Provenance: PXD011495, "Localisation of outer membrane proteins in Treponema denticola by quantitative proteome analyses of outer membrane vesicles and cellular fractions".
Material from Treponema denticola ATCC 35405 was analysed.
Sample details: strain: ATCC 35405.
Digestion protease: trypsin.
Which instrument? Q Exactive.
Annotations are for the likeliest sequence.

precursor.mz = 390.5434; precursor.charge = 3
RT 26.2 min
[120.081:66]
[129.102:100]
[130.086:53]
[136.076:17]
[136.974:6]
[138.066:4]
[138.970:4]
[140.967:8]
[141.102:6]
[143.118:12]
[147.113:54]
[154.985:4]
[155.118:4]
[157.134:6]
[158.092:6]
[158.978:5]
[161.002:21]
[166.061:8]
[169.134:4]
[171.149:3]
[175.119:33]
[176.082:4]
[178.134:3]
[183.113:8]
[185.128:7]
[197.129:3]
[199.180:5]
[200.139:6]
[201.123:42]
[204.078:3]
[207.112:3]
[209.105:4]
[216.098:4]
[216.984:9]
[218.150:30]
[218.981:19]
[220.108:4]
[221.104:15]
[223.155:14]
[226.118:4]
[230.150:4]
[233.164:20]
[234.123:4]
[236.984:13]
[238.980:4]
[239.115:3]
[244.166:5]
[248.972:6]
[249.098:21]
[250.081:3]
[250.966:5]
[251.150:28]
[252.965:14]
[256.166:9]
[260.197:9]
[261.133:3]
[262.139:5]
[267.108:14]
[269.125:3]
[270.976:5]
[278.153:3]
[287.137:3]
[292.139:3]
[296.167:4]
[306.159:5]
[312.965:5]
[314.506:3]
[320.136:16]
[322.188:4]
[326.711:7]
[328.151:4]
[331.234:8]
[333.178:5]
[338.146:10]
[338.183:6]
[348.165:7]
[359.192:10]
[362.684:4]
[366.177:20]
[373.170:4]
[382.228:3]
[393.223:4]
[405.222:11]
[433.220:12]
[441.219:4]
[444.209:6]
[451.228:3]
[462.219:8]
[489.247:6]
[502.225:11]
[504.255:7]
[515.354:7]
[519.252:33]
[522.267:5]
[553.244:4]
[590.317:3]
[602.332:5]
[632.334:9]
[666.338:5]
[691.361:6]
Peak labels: 147.113 y1 +K, 218.150 y2 +A, 333.178 y3 +D, 462.219 y4 +E, 590.317 y5 +K, 691.361 y6 +T, 314.506 y8+++ +HL, 366.177 b3 +DLH, 129.102 y1-H2O, 130.086 y1-NH3, 200.139 y2-H2O, 444.209 y4-H2O, 348.165 b3-H2O, 201.123 a2, 338.183 a3, 359.192 int(TKE), 373.170 int(KED)
Hits:
  DLHLTKEDAK | 0.99
PTMs: none; Precursor mass error: -0.4 ppm; Explained intensity: 34%; Protein: Helicase XPB/Ssl2 N-terminal domain-containing protein (TDE_0193, Q73R98); Protein's organism: Treponema denticola; Precursor neutral mass: 1168.608 Da; Stretches of unproven order: D1-L2
Another precursor seems to contribute: EHAIALK, charge 2, m/z 391.23; its peaks: 260.197 y2, 267.108 b2, 331.234 y3, 338.146 b3, 451.228 b4, 515.354 y5, 522.267 b5